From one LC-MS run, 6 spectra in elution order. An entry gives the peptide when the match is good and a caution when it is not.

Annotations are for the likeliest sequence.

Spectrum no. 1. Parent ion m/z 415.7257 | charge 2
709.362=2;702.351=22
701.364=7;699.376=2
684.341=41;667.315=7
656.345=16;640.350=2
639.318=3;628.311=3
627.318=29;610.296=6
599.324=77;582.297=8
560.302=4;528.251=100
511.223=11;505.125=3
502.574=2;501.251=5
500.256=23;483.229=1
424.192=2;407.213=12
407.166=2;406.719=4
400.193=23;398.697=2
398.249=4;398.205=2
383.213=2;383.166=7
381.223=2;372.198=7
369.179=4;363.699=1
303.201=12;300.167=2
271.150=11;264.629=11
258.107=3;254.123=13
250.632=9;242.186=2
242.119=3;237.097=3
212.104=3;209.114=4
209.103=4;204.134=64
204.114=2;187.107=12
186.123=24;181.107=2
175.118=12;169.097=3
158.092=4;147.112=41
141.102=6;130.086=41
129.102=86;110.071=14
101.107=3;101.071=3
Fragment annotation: {"Imm-Q": 101.071, "Imm-K": 101.107, "y1-H2O": 129.102, "y1-NH3": 130.086, "y1": 147.112, "y2-H2O": 186.123, "y2-NH3": 187.107, "y2": 204.134, "b2-NH3": 254.123, "internal EQ": 258.107, "b4++": 264.629, "b2": 271.150, "y3": 303.201, "a3": 372.198, "b3-NH3": 383.166, "b3": 400.193, "precursor-H2O++": 406.719, "precursor-NH3++": 407.213, "a4": 500.256, "b4-NH3": 511.223, "b4": 528.251, "y5": 560.302, "a5": 599.324, "b5-NH3": 610.296, "b5": 627.318, "a6": 656.345, "b6-NH3": 667.315, "b6": 684.341, "y6-NH3": 699.376}
What it could be:
1. NREQVGK, confident

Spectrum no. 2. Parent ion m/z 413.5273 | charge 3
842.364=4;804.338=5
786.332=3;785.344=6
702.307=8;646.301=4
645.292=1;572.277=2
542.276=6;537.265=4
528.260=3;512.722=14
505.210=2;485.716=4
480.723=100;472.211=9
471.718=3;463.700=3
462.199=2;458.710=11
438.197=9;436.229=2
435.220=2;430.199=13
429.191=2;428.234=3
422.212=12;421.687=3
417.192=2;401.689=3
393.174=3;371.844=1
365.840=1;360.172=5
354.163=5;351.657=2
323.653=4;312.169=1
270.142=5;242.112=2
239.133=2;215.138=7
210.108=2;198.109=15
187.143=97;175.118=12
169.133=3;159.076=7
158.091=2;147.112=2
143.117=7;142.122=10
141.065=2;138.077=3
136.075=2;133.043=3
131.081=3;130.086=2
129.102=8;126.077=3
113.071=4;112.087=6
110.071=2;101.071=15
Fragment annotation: {"Imm-R-NH3": 112.087, "Imm-C(cam)": 133.043, "y1-NH3": 158.091, "y1": 175.118, "a2": 187.143, "b2": 215.138, "y5-NH3++": 351.657, "y5++": 360.172, "y3-NH3": 428.234, "y7-CH4SO++": 430.199, "y7++": 462.199, "y8-CH4SO++": 480.723, "y8++": 512.722, "y4-NH3": 542.276, "y5-NH3": 702.307}
What it could be:
1. TITGM[Oxidation]C[Carbamidomethyl]NNRR, probable

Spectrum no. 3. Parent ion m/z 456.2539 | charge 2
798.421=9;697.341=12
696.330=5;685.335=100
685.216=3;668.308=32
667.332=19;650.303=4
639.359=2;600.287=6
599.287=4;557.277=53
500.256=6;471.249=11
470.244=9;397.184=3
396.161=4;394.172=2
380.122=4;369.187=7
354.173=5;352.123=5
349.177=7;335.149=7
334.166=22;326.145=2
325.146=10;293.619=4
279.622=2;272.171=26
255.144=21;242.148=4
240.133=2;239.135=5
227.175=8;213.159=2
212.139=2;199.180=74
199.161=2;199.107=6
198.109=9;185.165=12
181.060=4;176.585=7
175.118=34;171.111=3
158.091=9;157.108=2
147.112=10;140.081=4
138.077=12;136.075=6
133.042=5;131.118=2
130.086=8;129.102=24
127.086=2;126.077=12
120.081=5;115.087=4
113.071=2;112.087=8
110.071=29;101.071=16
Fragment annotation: {"Imm-Q": 101.071, "Imm-R-NH3": 112.087, "y1-H2O": 157.108, "y1-NH3": 158.091, "y1": 175.118, "a2": 199.180, "b2": 227.175, "internal IQ": 242.148, "y2-NH3": 255.144, "y2": 272.171, "internal NNP": 326.145, "y3-NH3": 369.187, "y4": 500.256, "y5": 557.277, "y6-NH3": 668.308, "y6": 685.335, "y7": 798.421}
What it could be:
1. LIQGNNPR, confident

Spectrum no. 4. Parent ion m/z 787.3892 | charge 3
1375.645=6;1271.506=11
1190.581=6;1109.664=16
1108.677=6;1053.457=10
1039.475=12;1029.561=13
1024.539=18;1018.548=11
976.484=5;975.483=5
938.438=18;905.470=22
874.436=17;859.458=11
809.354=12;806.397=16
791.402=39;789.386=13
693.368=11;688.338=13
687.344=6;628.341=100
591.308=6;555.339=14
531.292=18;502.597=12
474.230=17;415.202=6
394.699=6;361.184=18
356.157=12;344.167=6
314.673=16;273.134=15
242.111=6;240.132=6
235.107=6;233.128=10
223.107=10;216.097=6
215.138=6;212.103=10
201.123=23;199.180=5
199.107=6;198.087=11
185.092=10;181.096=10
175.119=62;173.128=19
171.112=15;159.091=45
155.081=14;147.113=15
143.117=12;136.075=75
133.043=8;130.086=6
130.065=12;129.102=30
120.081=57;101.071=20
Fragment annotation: nothing assigned
What it could be: not identified

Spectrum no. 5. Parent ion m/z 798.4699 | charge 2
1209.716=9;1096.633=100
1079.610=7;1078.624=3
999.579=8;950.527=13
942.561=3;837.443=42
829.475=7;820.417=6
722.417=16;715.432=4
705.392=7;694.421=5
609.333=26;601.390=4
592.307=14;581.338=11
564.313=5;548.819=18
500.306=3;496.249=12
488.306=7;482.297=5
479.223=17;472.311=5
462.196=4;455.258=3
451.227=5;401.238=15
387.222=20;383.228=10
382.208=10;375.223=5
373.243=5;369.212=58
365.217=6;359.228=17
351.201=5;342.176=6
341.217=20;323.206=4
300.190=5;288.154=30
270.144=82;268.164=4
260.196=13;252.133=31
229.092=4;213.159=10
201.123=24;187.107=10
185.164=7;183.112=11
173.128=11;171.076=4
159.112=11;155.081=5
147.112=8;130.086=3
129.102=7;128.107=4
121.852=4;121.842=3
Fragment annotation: {"y1-H2O": 129.102, "y1-NH3": 130.086, "y1": 147.112, "internal PG": 155.081, "internal SV-CO": 159.112, "a2": 173.128, "b2-H2O": 183.112, "internal VI-CO": 185.164, "internal SV": 187.107, "b2": 201.123, "internal VI": 213.159, "internal NN": 229.092, "y2": 260.196, "internal IPG": 268.164, "b3-H2O": 270.144, "b3": 288.154, "internal SVI": 300.190, "internal NII": 341.217, "internal LNN": 342.176, "a4": 359.228, "b4-H2O": 369.212, "y3": 375.223, "internal PGLN": 382.208, "b4": 387.222, "internal TSVI": 401.238, "internal LNNI": 455.258, "a5": 472.311, "b5-H2O": 482.297, "y4": 488.306, "internal PGLNN": 496.249, "b5": 500.306, "y10++": 548.819, "y5": 601.390, "internal PGLNNI": 609.333, "y6": 715.432, "y7": 829.475, "y8": 942.561, "y9": 999.579, "y10-H2O": 1078.624, "y10-NH3": 1079.610, "y10": 1096.633, "y11": 1209.716}
What it could be:
1. VTSVIPGLNNIIDIK, confident

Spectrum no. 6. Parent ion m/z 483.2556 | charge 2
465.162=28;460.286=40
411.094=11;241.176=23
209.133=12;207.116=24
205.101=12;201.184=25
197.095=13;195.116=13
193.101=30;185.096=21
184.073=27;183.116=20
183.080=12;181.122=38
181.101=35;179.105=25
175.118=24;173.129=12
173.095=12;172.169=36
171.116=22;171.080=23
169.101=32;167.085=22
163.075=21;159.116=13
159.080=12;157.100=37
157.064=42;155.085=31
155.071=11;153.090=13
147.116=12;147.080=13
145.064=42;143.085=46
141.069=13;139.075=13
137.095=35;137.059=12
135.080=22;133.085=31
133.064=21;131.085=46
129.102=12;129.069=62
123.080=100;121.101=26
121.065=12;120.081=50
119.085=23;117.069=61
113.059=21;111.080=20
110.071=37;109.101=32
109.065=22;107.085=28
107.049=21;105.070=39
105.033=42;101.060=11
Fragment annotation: nothing assigned
What it could be: unidentified

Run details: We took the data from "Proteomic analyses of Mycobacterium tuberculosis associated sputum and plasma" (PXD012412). The study's record names Mycobacterium tuberculosis and Homo sapiens. Recorded for this sample: extract: FASP tryptic digest. Proteolytic enzyme: trypsin. MS/MS on Q Exactive, fragmentation by HCD.